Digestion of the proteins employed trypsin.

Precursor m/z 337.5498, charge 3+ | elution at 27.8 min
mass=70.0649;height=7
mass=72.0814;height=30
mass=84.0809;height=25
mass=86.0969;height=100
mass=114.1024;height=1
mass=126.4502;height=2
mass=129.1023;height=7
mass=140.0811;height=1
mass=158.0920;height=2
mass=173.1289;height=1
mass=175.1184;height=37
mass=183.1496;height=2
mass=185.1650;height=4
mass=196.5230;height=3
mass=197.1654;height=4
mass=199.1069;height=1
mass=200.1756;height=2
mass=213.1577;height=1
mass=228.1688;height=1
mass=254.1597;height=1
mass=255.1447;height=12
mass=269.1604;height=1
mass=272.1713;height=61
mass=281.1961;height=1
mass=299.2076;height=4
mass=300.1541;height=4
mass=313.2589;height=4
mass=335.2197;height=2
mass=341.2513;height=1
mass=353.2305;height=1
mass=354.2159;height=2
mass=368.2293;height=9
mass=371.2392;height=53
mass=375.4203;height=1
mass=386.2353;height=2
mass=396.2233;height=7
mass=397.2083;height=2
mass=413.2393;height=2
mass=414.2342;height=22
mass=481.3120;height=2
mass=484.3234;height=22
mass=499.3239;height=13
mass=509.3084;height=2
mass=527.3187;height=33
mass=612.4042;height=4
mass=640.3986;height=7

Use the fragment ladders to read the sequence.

For the precursor at m/z 337.5498 in charge state 3+, the neutral mass is 1009.628 Da.

y ions in order from the C-terminus, measured from water plus a proton (19.018):
y1 175.1184: +156.1006 = R
y2 272.1713: +97.0529 = P
y3 371.2392: +99.0679 = V
y4 484.3234: +113.0842 = L/I
Subtracting the last y ion from MH+: 526.31 = an unassigned stretch

b series from the N-terminal end, starting value H+ (1.007):
b2 228.1688: +227.1615 = a mass that would fit K + V
b3 299.2076: +71.0388 = A
b4 414.2342: +115.0266 = D
b5 527.3187: +113.0845 = L/I
b6 640.3986: +113.0799 = L/I
Subtracting water and the last b ion from MH+: 352.23 = an unassigned stretch

These steps get as far as {227.1615}ADLLVPR, leaving the gaps open. L is written for L/I.

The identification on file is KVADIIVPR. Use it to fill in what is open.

Gap 227.1615 -> KV (227.163)
Total: 1009.628 Da calculated, 1009.628 Da from the precursor.

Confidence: 0.99
Peaks accounted for:
ion	m/z
y(1)	175.12
y(2)	272.17
y(3)	371.24
y(4)	484.32
b(2)	228.17
b(3)	299.21
b(4)	414.23
b(5)	527.32
b(6)	640.40
y(1)-NH3	158.09
y(2)-H2O	254.16
y(2)-NH3	255.14
y(3)-H2O	353.23
y(3)-NH3	354.22
b(3)-H2O	281.20
b(4)-H2O	396.22
b(4)-NH3	397.21
b(4)-NH3 2+	199.11
b(5)-H2O	509.31
a(2)	200.18
a(5)	499.32
a(6)	612.40
internal-IV-CO	185.17
internal-IV	213.16
internal-ADI	300.15
internal-ADII	413.24
immonium P	70.06
immonium V	72.08
immonium K-NH3	84.08
immonium L/I	86.10